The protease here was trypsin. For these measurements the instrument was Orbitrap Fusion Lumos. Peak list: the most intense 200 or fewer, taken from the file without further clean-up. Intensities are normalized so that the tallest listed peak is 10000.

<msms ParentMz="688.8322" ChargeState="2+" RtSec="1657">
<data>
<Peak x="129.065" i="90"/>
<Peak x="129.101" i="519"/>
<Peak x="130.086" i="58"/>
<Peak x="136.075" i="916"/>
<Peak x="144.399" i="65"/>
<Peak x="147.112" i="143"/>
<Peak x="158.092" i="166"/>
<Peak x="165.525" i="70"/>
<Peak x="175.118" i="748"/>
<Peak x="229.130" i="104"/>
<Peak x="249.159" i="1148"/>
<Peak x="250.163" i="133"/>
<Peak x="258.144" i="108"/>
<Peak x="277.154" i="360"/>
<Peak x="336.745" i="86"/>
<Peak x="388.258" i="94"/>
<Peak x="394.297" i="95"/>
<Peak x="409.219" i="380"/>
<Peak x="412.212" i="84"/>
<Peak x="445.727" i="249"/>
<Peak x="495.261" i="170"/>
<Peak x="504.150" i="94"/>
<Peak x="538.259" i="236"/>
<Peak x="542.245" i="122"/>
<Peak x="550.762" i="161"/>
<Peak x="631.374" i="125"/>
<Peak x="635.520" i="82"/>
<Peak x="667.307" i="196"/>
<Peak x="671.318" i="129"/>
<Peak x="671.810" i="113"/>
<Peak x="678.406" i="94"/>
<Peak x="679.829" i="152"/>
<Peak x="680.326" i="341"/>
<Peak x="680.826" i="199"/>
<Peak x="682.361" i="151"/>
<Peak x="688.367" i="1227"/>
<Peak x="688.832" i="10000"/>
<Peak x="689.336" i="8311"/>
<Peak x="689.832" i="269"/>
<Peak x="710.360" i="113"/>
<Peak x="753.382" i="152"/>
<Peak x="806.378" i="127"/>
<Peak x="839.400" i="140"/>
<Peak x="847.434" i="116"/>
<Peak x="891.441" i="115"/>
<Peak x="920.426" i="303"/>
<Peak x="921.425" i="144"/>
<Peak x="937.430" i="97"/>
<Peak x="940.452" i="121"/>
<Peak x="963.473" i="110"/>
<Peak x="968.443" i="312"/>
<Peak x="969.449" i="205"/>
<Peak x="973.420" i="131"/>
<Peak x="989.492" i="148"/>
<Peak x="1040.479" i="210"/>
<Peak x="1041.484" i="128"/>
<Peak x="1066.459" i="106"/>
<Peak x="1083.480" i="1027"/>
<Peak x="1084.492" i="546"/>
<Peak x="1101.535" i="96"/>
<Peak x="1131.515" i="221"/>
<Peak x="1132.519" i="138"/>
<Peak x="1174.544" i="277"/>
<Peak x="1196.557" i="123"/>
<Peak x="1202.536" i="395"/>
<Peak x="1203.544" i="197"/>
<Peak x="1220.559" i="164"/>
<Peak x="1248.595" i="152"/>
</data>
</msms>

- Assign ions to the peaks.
  136.075 is Imm-Y, 158.092 is y1-NH3, 175.118 is y1, 229.130 is y2-NH3, 249.159 is a2, 250.163 is a2 M+1, 277.154 is b2, 409.219 is y3, 412.212 is y6++, 538.259 is y4, 542.245 is y8-NH3++, 550.762 is y8++, 667.307 is y5, 679.829 is p-H2O++, 680.326 is p-NH3++, 680.826 is p-NH3++ M+1, 682.361 is a5, 688.832 is p++, 689.336 is p++ M+1, 689.832 is p++ M+2, 710.360 is b5, 806.378 is y6-NH3, 839.400 is b6, 920.426 is y7-NH3, 921.425 is y7-NH3 M+1, 937.430 is y7, 940.452 is a7, 968.443 is b7, 969.449 is b7 M+1, 1083.480 is y8-NH3, 1084.492 is y8-NH3 M+1, 1131.515 is b8, 1132.519 is b8 M+1, 1174.544 is a9, 1196.557 is y9-NH3, 1202.536 is b9, 1203.544 is b9 M+1

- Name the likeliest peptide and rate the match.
  YIYNREEYAR
Posterior probability: 99%

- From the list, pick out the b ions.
  b2, b5, b6, b7, b8 and b9.

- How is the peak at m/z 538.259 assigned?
  The ion at m/z 538.259 is y4, corresponding to the last 4 residues (EYAR), charge 1+.

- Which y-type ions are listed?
  y1, y3, y4, y5, y6, y7 and y8.